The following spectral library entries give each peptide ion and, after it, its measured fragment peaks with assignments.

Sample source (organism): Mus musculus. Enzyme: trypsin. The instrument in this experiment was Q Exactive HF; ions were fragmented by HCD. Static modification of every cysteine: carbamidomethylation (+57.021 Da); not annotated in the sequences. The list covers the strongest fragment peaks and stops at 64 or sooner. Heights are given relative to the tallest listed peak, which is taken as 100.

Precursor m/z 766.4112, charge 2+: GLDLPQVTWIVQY
1123.606 <8> = b10
1114.623 <100>
1097.599 <12>
1017.569 <80>
1010.526 <12> = b9
920.518 <29>
915.526 <30>
824.455 <10> = b8
745.421 <11>
725.394 <22> = int PQVTWI
718.456 <38>
654.168 <9>
632.336 <13>
619.391 <23>
612.314 <19> = int PQVTW
609.331 <8>
557.815 <27>
539.319 <13>
506.306 <10>
435.271 <13>
426.234 <16> = int PQVT
409.207 <10> = y3
408.223 <19>
401.217 <11> = int TWI
399.223 <18> = b4
397.172 <21>
371.226 <11> = a4
325.186 <40> = int PQV
310.140 <26> = y2
293.112 <64> = y2-17
292.129 <83> = y2-18
289.084 <45>
288.202 <11>
288.133 <27>
286.139 <88> = b3
247.108 <26>
245.076 <53>
228.134 <40>
226.118 <45>
225.123 <9>
217.081 <12>
214.332 <26>
213.160 <9>
201.123 <20>
185.056 <12>
183.113 <9>
182.081 <29> = y1
175.118 <33>
174.058 <49>
171.113 <44> = b2
165.054 <12>
159.091 <10> = imm. W
157.415 <8>
146.063 <22>
143.118 <40> = a2
136.076 <40> = imm. Y
129.102 <14>
120.081 <48>
117.102 <8>
115.087 <12>
106.760 <8>
104.053 <12>
102.055 <13>
101.071 <25> = imm. Q
Confidence: 99%